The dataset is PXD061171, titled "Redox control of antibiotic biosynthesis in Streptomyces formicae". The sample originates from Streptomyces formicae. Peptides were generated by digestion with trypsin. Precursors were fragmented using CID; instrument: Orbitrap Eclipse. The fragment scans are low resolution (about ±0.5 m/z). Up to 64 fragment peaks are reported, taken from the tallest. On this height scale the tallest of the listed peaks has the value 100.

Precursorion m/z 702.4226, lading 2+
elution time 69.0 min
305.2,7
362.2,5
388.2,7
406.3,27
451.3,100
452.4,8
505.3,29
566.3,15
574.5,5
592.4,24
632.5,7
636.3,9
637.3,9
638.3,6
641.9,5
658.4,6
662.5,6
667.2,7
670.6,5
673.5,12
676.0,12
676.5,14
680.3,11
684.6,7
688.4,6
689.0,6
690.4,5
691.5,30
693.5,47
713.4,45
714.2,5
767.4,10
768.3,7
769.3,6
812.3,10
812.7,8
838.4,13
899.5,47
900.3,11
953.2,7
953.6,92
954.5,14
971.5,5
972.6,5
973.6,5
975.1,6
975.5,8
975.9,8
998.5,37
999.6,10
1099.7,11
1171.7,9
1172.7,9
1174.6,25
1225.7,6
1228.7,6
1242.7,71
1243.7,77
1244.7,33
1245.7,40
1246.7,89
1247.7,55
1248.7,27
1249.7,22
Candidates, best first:
1. [+304.2071]-TVSVFDK[+304.2071], probability 0.99
Monoisotopic mass: 1402.8317 Da | Bond coverage: 6 of 6 | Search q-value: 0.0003 | Protein's organism: Streptomyces formicae | Measured neutral mass: 1402.831 Da | Stretches of unproven order: none
Explained peaks: 406.3 -> b(1) | 451.3 -> y(1) | 452.4 -> y(1) 13C | 505.3 -> b(2) | 566.3 -> y(2) | 574.5 -> b(3)-H2O | 592.4 -> b(3) | 673.5 -> b(4)-H2O | 691.5 -> b(4) | 693.5 -> precursor-H2O^2+ | 713.4 -> y(3) | 714.2 -> y(3) 13C | 812.3 -> y(4) | 838.4 -> b(5) | 899.5 -> y(5) | 953.6 -> b(6) | 954.5 -> b(6) 13C | 998.5 -> y(6) | 999.6 -> y(6) 13C